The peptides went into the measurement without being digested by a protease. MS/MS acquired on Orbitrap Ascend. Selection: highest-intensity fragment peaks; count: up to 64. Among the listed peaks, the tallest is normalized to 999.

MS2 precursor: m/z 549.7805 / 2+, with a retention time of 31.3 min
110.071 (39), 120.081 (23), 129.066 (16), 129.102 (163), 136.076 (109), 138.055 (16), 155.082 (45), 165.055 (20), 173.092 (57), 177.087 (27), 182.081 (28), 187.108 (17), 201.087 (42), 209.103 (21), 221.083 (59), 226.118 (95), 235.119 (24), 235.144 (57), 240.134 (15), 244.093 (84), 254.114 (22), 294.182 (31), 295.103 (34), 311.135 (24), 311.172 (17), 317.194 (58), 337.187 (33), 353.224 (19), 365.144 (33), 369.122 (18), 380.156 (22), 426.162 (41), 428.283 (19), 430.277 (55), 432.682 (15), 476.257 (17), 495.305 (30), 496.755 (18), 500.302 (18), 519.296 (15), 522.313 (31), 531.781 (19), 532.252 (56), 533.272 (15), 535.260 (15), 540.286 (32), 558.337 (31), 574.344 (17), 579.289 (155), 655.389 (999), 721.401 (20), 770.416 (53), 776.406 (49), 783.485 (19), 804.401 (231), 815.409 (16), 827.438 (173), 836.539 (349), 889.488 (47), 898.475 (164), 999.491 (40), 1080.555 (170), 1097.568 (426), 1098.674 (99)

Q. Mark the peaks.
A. y3 +RAA 317.194, y4 +L 430.277, y5 +Q 558.337, y6 +P 655.389, y7 +D 770.416, y8 +G 827.438, y9 +A 898.475, b2 +EA 201.087, y10-H2O²⁺ 476.257, b3-H2O 254.114, b4-H2O 311.135, b5-H2O 426.162, a2 173.092, int. AGD 244.093, int. PQLR 495.305

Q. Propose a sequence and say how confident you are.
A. EAAGDPQLRAA - high

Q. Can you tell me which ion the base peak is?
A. Peak at m/z 655.389, assigned y6: the last 6 residues (PQLRAA), charge 1+.

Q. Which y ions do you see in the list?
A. y3, y4, y5, y6, y7, y8 and y9.

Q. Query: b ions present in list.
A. b2.

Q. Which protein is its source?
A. Tetratricopeptide repeat protein 22 (TTC22, Q5TAA0), residues 137 to 147.